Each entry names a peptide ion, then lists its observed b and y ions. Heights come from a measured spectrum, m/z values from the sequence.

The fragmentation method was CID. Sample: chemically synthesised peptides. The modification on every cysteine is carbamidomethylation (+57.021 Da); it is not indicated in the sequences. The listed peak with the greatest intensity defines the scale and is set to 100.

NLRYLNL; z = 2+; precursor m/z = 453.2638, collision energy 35
132.102/6.0% [y1+]  228.134/26.0% [b2+]  246.145/47.0% [y2+]  330.695/8.0% [b5++]  339.700/1.0% [y5++]  359.229/6.0% [y3+]  384.235/26.0% [b3+]  387.716/100.0% [b6++]  396.242/21.0% [y6++]  522.292/18.0% [y4+]
547.299/12.0% [b4+]  660.383/93.0% [b5+]  678.393/63.0% [y5+]  774.426/51.0% [b6+]  791.477/2.0% [y6+]

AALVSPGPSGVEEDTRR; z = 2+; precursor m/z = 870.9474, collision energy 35
256.166/4.0% [b3+]  331.220/2.0% [y2+]  355.234/4.0% [b4+]  432.268/48.0% [y3+]  442.266/7.0% [b5+]  481.239/2.0% [y8++]  539.319/1.0% [b6+]  547.295/12.0% [y4+]  573.281/12.0% [y10++]  596.340/5.0% [b7+]
601.792/18.0% [y11++]  650.318/100.0% [y12++]  676.337/19.0% [y5+]  693.834/48.0% [y13++]  743.368/24.0% [y14++]  780.425/3.0% [b9+]  799.910/24.0% [y15++]  805.380/6.0% [y6+]  835.429/9.0% [y16++]  837.446/3.0% [b10+]
936.515/4.0% [b11+]  961.470/4.0% [y8+]  1048.502/2.0% [y9+]  1065.557/7.0% [b12+]  1145.555/6.0% [y10+]  1194.600/5.0% [b13+]  1202.576/5.0% [y11+]  1299.629/21.0% [y12+]  1309.627/17.0% [b14+]  1386.661/8.0% [y13+]
1485.729/2.0% [y14+]  1566.776/16.0% [b16+]

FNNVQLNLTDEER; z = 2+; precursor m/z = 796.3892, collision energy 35
262.119/12.0% [b2+]  304.162/6.0% [y2+]  376.162/11.0% [b3+]  433.204/10.0% [y3+]  475.230/23.0% [b4+]  548.231/24.0% [y4+]  559.278/2.0% [y9++]  603.289/11.0% [b5+]  649.279/44.0% [y5+]  665.833/9.0% [y11++]
716.373/19.0% [b6+]  722.855/3.0% [y12++]  762.363/26.0% [y6+]  830.416/5.0% [b7+]  876.406/78.0% [y7+]  943.500/9.0% [b8+]  989.490/64.0% [y8+]  1044.547/4.0% [b9+]  1117.548/100.0% [y9+]  1159.574/8.0% [b10+]
1216.617/17.0% [y10+]  1288.617/3.0% [b11+]  1330.660/11.0% [y11+]  1417.659/3.0% [b12+]